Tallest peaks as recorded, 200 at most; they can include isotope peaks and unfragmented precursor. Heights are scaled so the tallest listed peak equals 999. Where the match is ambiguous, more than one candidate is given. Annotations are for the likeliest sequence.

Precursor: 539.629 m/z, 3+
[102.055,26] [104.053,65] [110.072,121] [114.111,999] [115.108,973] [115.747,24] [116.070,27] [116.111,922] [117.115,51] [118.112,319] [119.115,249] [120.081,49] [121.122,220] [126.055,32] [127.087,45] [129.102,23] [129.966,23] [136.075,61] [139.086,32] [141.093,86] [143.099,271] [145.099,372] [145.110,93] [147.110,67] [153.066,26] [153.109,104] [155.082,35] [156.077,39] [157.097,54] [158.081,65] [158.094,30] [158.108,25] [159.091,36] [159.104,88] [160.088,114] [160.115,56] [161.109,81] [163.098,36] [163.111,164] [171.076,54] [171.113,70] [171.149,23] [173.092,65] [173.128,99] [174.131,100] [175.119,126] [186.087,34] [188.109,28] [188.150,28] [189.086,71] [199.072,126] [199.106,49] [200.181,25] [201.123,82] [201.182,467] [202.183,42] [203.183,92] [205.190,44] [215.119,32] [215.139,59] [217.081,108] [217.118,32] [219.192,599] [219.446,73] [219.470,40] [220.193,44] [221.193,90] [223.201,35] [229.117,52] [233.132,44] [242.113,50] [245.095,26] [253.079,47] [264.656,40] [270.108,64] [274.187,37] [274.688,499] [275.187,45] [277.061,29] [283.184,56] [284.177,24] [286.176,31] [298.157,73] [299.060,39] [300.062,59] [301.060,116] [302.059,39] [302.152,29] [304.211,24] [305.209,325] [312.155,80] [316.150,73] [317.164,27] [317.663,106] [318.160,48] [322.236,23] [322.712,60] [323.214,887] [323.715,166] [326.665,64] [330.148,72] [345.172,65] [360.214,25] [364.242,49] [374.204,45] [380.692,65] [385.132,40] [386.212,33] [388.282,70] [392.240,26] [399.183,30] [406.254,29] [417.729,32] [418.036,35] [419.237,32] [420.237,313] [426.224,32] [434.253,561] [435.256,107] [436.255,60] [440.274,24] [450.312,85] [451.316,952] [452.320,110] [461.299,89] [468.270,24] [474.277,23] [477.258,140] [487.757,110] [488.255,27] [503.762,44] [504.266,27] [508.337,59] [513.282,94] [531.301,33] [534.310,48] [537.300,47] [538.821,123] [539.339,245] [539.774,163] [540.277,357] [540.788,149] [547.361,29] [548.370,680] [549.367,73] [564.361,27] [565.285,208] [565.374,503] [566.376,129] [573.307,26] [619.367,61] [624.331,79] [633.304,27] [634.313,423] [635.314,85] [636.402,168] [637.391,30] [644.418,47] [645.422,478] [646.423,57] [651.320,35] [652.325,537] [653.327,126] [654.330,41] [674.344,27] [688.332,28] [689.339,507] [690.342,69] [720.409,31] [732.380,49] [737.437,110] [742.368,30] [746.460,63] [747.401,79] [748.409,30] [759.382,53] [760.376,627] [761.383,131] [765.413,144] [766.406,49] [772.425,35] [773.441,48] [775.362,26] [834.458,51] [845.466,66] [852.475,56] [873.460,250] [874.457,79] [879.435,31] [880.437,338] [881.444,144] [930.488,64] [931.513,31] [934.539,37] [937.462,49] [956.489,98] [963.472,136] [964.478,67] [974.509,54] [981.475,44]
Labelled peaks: 451.316 y1 +K(+304.21), 283.184 y2^2+ +N, 636.402 y3 +A, 737.437 y4 +T, 852.475 y5 +D, 434.253 b1 +(+304.21)-E, 565.285 b2 +M, 652.325 b3 +S, 765.413 b4 +L, 880.437 b5 +D, 981.475 b6 +T, 619.367 y3-NH3, 720.409 y4-NH3, 360.214 y4-H2O^2+, 834.458 y5-H2O, 417.729 y5-H2O^2+, 474.277 y6-H2O^2+, 634.313 b3-H2O, 747.401 b4-H2O, 963.472 b6-H2O, 406.254 a1, 537.300 a2, 624.331 a3, 316.150 int SLD, 102.055 E immonium, 104.053 M immonium, 305.209 cleaved tag, 114.111 tag reporter, 115.108 tag reporter, 116.111 tag reporter, 117.115 tag reporter, 118.112 tag reporter, 119.115 tag reporter, 121.122 tag reporter, 435.256 b1 M+1, 436.255 b1 M+2, 452.320 y1 M+1, 635.314 b3-H2O M+1, 653.327 b3 M+1, 654.330 b3 M+2, 748.409 b4-H2O M+1, 881.444 b5 M+1, 964.478 b6-H2O M+1
What it could be:
#1 (+304.21)-EMSLDTANK(+304.21) - 0.99
Mods: an iTRAQ 8-plex tag on the N-terminus and an iTRAQ 8-plex tag on K9
Calculated mass: 1615.8701 Da
Intensity explained: 38%
Cleavages seen: 8 of 8
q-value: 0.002
Organism: Penaeus vannamei
Measured neutral mass: 1615.865 Da
Cleavage: one end was not made by the enzyme

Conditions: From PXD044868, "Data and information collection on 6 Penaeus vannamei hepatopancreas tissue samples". Sampled organism(s): Penaeus vannamei. Enzymatic digestion was performed using trypsin. The instrument in this experiment was Q Exactive HF.